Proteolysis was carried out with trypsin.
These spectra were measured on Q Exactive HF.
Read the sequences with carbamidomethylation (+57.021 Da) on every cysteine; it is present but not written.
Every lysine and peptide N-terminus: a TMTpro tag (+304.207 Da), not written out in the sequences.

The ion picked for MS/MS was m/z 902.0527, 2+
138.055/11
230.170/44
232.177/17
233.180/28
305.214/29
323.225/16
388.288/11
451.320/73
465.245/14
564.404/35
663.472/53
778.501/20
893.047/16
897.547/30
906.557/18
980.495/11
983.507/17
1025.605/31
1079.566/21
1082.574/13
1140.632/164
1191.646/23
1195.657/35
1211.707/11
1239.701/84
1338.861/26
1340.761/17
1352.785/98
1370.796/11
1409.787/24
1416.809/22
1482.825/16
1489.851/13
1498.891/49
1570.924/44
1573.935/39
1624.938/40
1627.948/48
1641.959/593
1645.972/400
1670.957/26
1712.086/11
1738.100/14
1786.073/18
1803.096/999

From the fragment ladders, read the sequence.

The precursor m/z of 902.0527 at charge 2+ translates to a neutral mass of 1802.091 Da.

From a start of water plus a proton (19.018), the y ions read from the C-terminal end:
y1 451.320: +432.302 = K(+304.21)
y2 564.404: +113.084 = L/I
y3 663.472: +99.068 = V
y4 778.501: +115.029 = D
y5 906.557: +128.056 = Q
y6 1338.861: +432.304 = K(+304.21)
From the last y ion to the intact peptide (MH+): 464.24 = C(+57.02) with the terminal +304.21

b ions in order from the N-terminus, measured from a proton (1.007):
b1 465.245: +464.238 = C(+57.02) with the terminal +304.21
b2 897.547: +432.302 = K(+304.21)
b3 1025.605: +128.058 = Q
b4 1140.632: +115.027 = D
b5 1239.701: +99.069 = V
b6 1352.785: +113.084 = L/I
Between the last b ion and the whole peptide (MH+ - H2O): 432.30 = K(+304.21)

It matches CKQDVLK, which is 1802.091 Da by calculation. Note that the steps do not separate L from I.

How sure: 0.99
Peak identities: 451.320 [y1 +K], 564.404 [y2 +L], 663.472 [y3 +V], 778.501 [y4 +D], 906.557 [y5 +Q], 1338.861 [y6 +K], 465.245 [b1 +C], 897.547 [b2 +K], 1025.605 [b3 +Q], 1140.632 [b4 +D], 1239.701 [b5 +V], 1352.785 [b6 +L], 1211.707 [a5], 893.047 [prec-18^2], 1803.096 [prec], 305.214 [tag ion]